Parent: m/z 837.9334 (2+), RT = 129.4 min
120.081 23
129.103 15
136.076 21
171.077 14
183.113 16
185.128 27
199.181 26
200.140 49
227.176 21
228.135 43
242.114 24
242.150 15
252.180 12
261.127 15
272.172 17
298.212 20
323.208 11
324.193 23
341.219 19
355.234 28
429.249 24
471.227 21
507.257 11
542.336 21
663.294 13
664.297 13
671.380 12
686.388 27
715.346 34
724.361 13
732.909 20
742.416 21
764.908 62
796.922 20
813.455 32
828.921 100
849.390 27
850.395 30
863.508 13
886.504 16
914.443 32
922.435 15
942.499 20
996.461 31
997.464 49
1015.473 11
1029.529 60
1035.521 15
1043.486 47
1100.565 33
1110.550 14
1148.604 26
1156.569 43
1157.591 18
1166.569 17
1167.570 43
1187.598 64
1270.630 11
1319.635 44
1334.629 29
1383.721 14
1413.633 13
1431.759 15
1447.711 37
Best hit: QVLM[Oxidation]SASEAAEMILR[Label:13C(6)15N(4)] (strong)
Mods: oxidation on M4 and a heavy SILAC label on R15
Formula: C63[13C]6H121N15[15N]4O24S2
Calculated monoisotopic mass: 1673.8356 Da
Matched intensity: 47%
Cleavages seen: 12 of 14
Source protein: T-complex protein 1 subunit beta (CCT2, Q9W392)
Ions assigned: [(828.921, "prec-H2O++"), (1187.598, "y(11)"), (1029.529, "y(9)"), (200.140, "a(2)"), (228.135, "b(2)"), (1447.711, "y(13)"), (715.346, "b(7)-H2O"), (1100.565, "y(10)"), (813.455, "y(7)"), (1334.629, "y(12)"), (185.128, "y(1)"), (199.181, "int IL-CO"), (324.193, "b(3)-NH3"), (471.227, "b(4)-NH3"), (742.416, "y(6)"), (542.336, "y(4)"), (227.176, "int IL"), (298.212, "y(2)"), (942.499, "y(8)"), (341.219, "b(3)"), (261.127, "int LM[Oxidation]"), (1383.721, "y(13)-CH4SO"), (724.361, "y(13)++"), (671.380, "y(5)"), (1270.630, "y(12)-CH4SO"), (323.208, "b(3)-H2O")]

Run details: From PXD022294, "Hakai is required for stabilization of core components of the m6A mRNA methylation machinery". Sample organism: Drosophila melanogaster. S2R+ cells depleted by dsRNA over 6 days, MG132 for 6 h before RIPA lysis; SILAC heavy/light lysates mixed 1:1, in-gel trypsin digestion, C18 StageTips; LC-MS/MS on Q Exactive Plus, MaxQuant quantification. The sample: strain: S2R+; material: cells; silac mix: Hakai knockdown (heavy) vs lacZ control knockdown (light), forward. The proteins were cleaved with trypsin. The peptide ions were fragmented by HCD; the mass spectrometer was Q Exactive Plus.